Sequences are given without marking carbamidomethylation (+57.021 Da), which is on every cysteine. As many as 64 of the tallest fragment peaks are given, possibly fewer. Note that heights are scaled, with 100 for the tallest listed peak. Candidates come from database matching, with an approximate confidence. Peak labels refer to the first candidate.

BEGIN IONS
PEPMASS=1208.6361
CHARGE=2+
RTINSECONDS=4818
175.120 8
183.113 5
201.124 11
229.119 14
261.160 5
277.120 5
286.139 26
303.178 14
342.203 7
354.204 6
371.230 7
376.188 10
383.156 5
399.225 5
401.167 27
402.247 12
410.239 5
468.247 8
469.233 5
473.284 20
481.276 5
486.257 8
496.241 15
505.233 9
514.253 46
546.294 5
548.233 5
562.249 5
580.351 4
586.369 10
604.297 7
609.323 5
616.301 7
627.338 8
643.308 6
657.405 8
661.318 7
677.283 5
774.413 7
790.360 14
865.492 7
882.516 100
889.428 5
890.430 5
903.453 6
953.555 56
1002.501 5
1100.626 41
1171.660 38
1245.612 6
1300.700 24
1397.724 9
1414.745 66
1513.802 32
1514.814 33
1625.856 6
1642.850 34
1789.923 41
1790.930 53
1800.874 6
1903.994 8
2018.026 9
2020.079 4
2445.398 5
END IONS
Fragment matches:
- 175.120: y1
- 201.124: DI-28 internal
- 229.119: DI internal
- 261.160: IF internal
- 277.120: FE internal
- 286.139: b3
- 303.178: y2
- 342.203: IDI internal
- 371.230: a4
- 376.188: DIF internal
- 399.225: b4
- 401.167: GDID internal
- 402.247: y3
- 410.239: PQAL internal
- 473.284: y4
- 481.276: PQALA internal
- 486.257: a5
- 496.241: b5-18
- 505.233: DIFE internal
- 514.253: b5
- 586.369: y5
- 609.323: b6-18
- 627.338: b6
- 657.405: y6
- 774.413: b7
- 865.492: y8-17
- 882.516: y8
- 903.453: b8
- 953.555: y9
- 1100.626: y10
- 1171.660: y11
- 1245.612: b11
- 1300.700: y12
- 1397.724: y13-17
- 1414.745: y13
- 1513.802: y14
- 1514.814: y14 isotope
- 1642.850: y15
- 1789.923: y16
- 1790.930: y16 isotope
- 2018.026: y18
Leading candidate: IGDIDIFEVNEAFAPQALAVQR - very strong, 99%
Theoretical neutral mass: 2415.2434 Da; Error: +5.9 ppm; Share of listed intensity explained: 86%; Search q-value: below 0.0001; Residues whose order the peaks leave open: I1-D3, P15-Q16

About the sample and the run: Proteins were digested with trypsin. Dissociation method: HCD.